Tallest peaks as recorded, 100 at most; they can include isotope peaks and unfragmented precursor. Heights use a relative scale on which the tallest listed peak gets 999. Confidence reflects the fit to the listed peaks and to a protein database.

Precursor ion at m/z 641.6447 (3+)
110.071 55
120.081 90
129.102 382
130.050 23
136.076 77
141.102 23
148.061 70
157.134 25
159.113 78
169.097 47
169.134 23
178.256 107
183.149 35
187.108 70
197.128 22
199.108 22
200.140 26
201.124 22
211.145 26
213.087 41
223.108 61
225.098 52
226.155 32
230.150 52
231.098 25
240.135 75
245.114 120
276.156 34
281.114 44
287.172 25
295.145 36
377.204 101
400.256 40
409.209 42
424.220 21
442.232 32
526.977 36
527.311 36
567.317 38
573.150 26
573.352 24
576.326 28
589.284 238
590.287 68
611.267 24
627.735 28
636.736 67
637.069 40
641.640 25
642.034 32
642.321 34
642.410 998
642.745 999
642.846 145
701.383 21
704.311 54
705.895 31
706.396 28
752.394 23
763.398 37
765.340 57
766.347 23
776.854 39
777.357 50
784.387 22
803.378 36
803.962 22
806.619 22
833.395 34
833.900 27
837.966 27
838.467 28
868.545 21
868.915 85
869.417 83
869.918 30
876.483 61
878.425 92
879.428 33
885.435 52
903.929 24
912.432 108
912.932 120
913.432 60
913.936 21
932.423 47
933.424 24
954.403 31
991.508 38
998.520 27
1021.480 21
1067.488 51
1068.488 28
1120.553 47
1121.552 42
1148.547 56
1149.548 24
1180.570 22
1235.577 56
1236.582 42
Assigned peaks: y1 +E (148.061) | y2 +K (276.156) | y3 +T (377.204) | y5 +PD (589.284) | y5++ (295.145) | y6 +D (704.311) | y7 +V (803.378) | y8 +E (932.423) | y13++ (776.854) | y14++ +L (833.395) | y15++ +A (868.915) | y16++ +S (912.432) | b2 +VS (187.108) | b7 (765.340) | b8 +I (878.425) | b9 +I (991.508) | b10 +E (1120.553) | y1-H2O (130.050) | b2-H2O (169.097) | b3-H2O (240.135) | a2 (159.113) | a3 (230.150) | internal-PDTK (442.232) | y5 isotope (590.287) | b7 isotope (766.347) | y13++ isotope (777.357) | y14++ isotope (833.900) | y15++ isotope (869.417) | y15++ 2nd isotope (869.918) | b8 isotope (879.428) | y16++ isotope (912.932) | y16++ 2nd isotope (913.432) | y16++ 3rd isotope (913.936) | y8 isotope (933.424) | b10 isotope (1121.552)
Best candidate: VSALDQEIIEVDPDTKE plus a sodium ion in place of a proton (+21.982 Da), site not determined
Reliability: 90%
Organism: Homo sapiens

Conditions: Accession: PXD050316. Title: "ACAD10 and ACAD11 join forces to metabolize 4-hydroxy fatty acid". Species: Homo sapiens. Sample conditions: material: cell lysate affinity pull-down; extract: anti-HA pull-down. Protein digestion was performed with Glu-C. Setup: Orbitrap Fusion Lumos, HCD.